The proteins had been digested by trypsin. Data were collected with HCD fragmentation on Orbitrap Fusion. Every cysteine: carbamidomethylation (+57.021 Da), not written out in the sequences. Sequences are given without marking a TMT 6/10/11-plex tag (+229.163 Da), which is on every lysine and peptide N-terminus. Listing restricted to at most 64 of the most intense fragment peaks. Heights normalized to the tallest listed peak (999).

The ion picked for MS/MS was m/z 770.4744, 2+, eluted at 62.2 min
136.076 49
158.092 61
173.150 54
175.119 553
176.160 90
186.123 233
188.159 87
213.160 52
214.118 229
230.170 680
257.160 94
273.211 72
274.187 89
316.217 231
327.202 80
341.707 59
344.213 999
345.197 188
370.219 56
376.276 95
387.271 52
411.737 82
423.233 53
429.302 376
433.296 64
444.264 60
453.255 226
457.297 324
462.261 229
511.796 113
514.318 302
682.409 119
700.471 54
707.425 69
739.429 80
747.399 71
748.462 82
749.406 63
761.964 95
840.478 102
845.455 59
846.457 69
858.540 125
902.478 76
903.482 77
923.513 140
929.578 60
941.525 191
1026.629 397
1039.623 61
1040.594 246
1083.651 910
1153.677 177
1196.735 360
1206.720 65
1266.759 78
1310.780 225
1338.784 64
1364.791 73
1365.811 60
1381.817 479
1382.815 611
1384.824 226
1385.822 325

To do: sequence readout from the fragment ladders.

Precursor at m/z 770.4744 and 2+, hence neutral mass 1538.934 Da.

For the y series, read from the C-terminus and start from water plus a proton (19.018):
y1 175.119: +156.101 = R
y2 274.187: +99.068 = V
y3 387.271: +113.084 = L/I
y(n) 700.471: +313.200 = a gap of unknown composition
y(n) 858.540: +158.069 = a gap that could be A + S, or G + T
y(n) 929.578: +71.038 = A
y(n) 1026.629: +97.051 = P
y(n) 1083.651: +57.022 = G
y(n) 1196.735: +113.084 = L/I
Remaining mass between the last y ion and MH+: 343.21 = N with the terminal +229.16

b series from the N-terminal end, starting value H+ (1.007):
b1 344.213: +343.206 = N with the terminal +229.16
b2 457.297: +113.084 = L/I
b3 514.318: +57.021 = G
b5 682.409: +168.091 = a gap that could be A + P
b6 739.429: +57.020 = G
b7 840.478: +101.049 = T
b8 941.525: +101.047 = T
b9 1040.594: +99.069 = V
b10 1153.677: +113.083 = L/I
b11 1266.759: +113.082 = L/I
From the final b ion to the full peptide (MH+, water subtracted): 255.17 = a gap that could be R + V

The peptide NIGPAGTTVIIVR is the match, with a theoretical mass of 1538.935 Da. The mass differences alone cannot distinguish L from I.

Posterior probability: 0.99
Ions assigned: {"y1-17": 158.092, "y1": 175.119, "int VI": 213.160, "intact tag": 230.170, "y2-17": 257.160, "y2": 274.187, "a1": 316.217, "b1": 344.213, "y3": 387.271, "a2": 429.302, "b2": 457.297, "b3": 514.318, "b5": 682.409, "y6": 700.471, "b6": 739.429, "precursor-17^2+": 761.964, "b7": 840.478, "y8": 858.540, "b8-18": 923.513, "y9": 929.578, "b8": 941.525, "y10": 1026.629, "b9": 1040.594, "y11": 1083.651, "b10": 1153.677, "y12": 1196.735, "b11": 1266.759}